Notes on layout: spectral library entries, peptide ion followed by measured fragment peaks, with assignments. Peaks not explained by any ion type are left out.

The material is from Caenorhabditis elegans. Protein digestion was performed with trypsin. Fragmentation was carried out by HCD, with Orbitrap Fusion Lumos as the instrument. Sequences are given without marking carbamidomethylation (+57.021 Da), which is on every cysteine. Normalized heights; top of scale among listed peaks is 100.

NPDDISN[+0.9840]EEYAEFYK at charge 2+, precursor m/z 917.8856
120.0804 <6> Imm-F,
129.1023 <18> y1-H2O,
136.0758 <13> Imm-Y,
147.1130 <16> y1,
195.0773 <15> b2-NH3,
212.1030 <23> b2,
213.0878 <15> PD internal,
309.1185 <10> b3-H2O,
310.1057 <20> b3-NH3,
310.1772 <21> y2,
327.1336 <7> b3,
328.1150 <53> PDD internal,
424.1496 <9> b4-H2O,
425.1328 <32> b4-NH3,
441.1984 <14> PDDI internal,
442.1595 <46> b4,
457.2474 <33> y3,
493.1953 <8> EEYA internal,
527.2469 <16> a5,
538.2162 <15> b5-NH3,
555.2440 <10> b5,
586.2889 <28> y4,
657.3272 <28> y5,
820.3906 <24> y6,
860.8712 <9> y14++,
931.4188 <9> y7-H2O,
949.4329 <31> y7,
1060.4751 <8> y8-H2O,
1078.4713 <26> y8,
1193.5031 <45> y9,
1262.5175 <11> y10-H2O,
1280.5337 <100> y10,
1393.6211 <25> y11,
1508.6353 <24> y12
ID confidence: 0.99

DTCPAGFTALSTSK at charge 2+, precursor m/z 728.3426
129.1022 <3> y1-H2O,
133.0433 <30> Imm-C(cam),
147.1129 <4> y1,
169.0974 <4> PA internal,
189.0878 <7> a2,
199.0719 <13> b2-H2O,
217.0822 <6> b2,
234.1457 <3> y2,
329.1305 <6> CPA internal,
335.1938 <4> y3,
359.1037 <25> b3-H2O,
377.1131 <8> b3,
422.2271 <14> y4,
535.3093 <8> y5,
540.2919 <14> y11++,
545.2753 <5> PAGFTA internal,
606.3490 <7> y6,
611.3052 <4> y12-H2O++,
611.7985 <3> y12-NH3++,
620.3051 <9> y12++,
707.3928 <14> y7,
854.4541 <7> y8,
911.4856 <39> y9,
982.5248 <18> y10,
1061.5702 <8> y11-H2O,
1079.5764 <100> y11
ID confidence: 0.99

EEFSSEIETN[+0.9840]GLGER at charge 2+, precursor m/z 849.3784
120.0812 <28> Imm-F,
175.1199 <11> y1,
215.1405 <11> EI-CO internal,
231.0983 <18> a2,
241.0834 <12> b2-H2O,
243.1355 <8> EI internal,
259.0941 <45> b2,
277.1181 <12> EF internal,
361.1877 <13> y3,
388.1528 <20> b3-H2O,
475.1869 <13> b4-H2O,
531.2922 <100> y5,
628.3083 <8> y6-H2O,
629.2977 <8> y6-NH3,
646.3201 <35> y6,
747.3677 <66> y7,
858.3966 <10> y8-H2O,
876.4109 <94> y8,
989.4949 <66> y9,
1118.5355 <39> y10,
1205.5708 <53> y11,
1292.6064 <50> y12,
1439.6676 <16> y13
ID confidence: 0.99